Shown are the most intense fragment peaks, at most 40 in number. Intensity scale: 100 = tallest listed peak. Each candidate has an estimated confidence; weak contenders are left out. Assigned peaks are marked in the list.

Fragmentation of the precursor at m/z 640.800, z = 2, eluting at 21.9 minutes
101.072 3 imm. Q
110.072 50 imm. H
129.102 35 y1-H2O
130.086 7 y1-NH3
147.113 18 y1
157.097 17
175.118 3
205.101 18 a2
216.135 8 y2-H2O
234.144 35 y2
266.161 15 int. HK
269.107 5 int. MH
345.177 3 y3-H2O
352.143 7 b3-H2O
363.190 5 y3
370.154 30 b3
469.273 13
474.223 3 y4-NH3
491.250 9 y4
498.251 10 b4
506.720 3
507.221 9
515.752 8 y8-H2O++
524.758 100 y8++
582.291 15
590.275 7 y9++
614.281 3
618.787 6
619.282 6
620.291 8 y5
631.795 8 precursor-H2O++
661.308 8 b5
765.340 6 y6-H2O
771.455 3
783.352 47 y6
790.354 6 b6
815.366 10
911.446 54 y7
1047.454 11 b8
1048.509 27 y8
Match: TMHKYEQESK (confidence 0.99)
Molecular formula: C54H85N15O19S
Bond coverage: 9 of 9
Protein: HBS1-like protein (HBS1L, Q9Y450)
Measured neutral mass: 1279.585 Da

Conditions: The sample was taken from Homo sapiens. Sample conditions: strain: HCC1143; material: cells; extract: HLA class I bound peptides (immunoprecipitation); method: Q Exactive. Ions fragmented via HCD.